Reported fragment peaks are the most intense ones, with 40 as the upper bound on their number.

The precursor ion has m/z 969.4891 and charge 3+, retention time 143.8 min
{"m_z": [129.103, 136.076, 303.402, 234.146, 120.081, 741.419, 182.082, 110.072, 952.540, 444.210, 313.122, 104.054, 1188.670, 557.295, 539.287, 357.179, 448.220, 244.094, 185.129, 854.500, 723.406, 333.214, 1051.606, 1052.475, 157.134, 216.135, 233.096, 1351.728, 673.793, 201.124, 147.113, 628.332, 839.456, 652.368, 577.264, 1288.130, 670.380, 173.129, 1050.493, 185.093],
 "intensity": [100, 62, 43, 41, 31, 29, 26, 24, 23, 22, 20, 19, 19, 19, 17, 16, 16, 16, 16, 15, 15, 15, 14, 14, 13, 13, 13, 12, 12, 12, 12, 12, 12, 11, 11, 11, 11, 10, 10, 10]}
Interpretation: GFKDEC[Carbamidomethyl]LSIVDQYYHVIYETLVSK (prob. 0.90)
Molecular formula: C133H200N30O41S
Error: +8.5 ppm
Share of listed intensity explained: 51%
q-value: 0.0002
From protein: BcDNA.GH08312 (Sap-r, Q9Y125)
Protein positions: 323-346
Precursor neutral mass: 2905.445 Da
Assignments:
| m/z | ion |
|---|---|
| 110.07 | imm H |
| 120.08 | imm F |
| 129.10 | y1-H2O |
| 136.08 | imm Y |
| 147.11 | y1 |
| 216.14 | y2-H2O |
| 234.15 | y2 |
| 333.21 | y3 |
| 448.22 | b4 |
| 577.26 | b5 |
| 839.46 | y7 |
| 952.54 | y8 |
| 1050.49 | b9 |
| 1051.61 | y9 |
| 1188.67 | y10 |
| 1351.73 | y11 |

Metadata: The biological source of the sample is Drosophila melanogaster. The protein sample was treated with trypsin for digestion. Acquired with HCD fragmentation.